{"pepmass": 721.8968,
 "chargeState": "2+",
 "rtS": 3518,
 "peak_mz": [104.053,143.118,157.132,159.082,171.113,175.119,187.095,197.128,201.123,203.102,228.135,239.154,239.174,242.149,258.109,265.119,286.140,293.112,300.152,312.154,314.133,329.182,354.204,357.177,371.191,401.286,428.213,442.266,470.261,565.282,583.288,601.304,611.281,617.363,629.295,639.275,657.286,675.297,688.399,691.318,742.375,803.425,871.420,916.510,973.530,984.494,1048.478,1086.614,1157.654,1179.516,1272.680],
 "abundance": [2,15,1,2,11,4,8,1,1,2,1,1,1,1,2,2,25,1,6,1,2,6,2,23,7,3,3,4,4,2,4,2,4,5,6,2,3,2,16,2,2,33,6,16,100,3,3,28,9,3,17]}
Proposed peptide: AVDALGLDASELLR, 0.99
Modifications: none; Formula: C62H107N17O22; Calculated mass: 1441.7777 Da; Explained intensity: 78%; Backbone bonds with an ion: 10 of 13; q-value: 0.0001
What each peak is: {"y9": 973.530, "y7": 803.425, "y10": 1086.614, "b3": 286.140, "b4": 357.177, "y12": 1272.680, "y6": 688.399, "y8": 916.510, "a2": 143.118, "b2": 171.113, "y11": 1157.654, "a4": 329.182, "y5": 617.363, "a5": 442.266, "b5": 470.261, "y1": 175.119, "y3": 401.286, "int ALG": 242.149}

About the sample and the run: Protein digestion was performed with trypsin.